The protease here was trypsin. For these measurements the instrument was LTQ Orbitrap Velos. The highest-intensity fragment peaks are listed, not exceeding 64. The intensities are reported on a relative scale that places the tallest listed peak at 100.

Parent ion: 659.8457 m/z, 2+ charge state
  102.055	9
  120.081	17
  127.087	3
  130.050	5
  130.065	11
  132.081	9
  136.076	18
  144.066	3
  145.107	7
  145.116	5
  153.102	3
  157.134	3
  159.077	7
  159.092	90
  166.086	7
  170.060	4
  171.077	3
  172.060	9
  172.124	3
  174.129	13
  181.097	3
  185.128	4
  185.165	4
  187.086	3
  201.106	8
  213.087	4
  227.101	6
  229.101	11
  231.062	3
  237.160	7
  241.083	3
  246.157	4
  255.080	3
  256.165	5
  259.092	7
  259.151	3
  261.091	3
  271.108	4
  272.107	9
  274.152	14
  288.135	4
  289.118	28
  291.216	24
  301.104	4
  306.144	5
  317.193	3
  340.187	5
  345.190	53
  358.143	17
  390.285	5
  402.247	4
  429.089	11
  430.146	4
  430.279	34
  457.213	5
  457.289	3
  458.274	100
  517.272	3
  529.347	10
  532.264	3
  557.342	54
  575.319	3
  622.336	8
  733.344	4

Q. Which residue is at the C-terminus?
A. T, that is, threonine.

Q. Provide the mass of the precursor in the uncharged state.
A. 1317.677 Da, where the mass equals 2 times (m/z − 1.00728).

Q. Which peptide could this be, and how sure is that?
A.
#1 [iTRAQ4plex]-EAIVPMEVWT (0.95)

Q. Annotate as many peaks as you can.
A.
  102.055 y(1)-H2O
  157.134 int(AI-CO)
  159.092 imm(W)
  185.128 int(AI)
  201.106 int(PM-CO)
  229.101 int(PM)
  246.157 a(1)
  261.091 int(ME)
  274.152 b(1)
  288.135 y(2)-H2O
  306.144 y(2)
  317.193 a(2)
  345.190 b(2)
  358.143 int(PME)
  430.279 a(3)
  457.213 int(VPME)
  458.274 b(3)
  529.347 a(4)
  557.342 b(4)

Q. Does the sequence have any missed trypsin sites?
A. None were missed.

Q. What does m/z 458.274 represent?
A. It is b(3) at m/z 458.274: the first 3 residues (EAI), charge 1+.

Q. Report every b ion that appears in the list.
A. b1, b2, b3 and b4.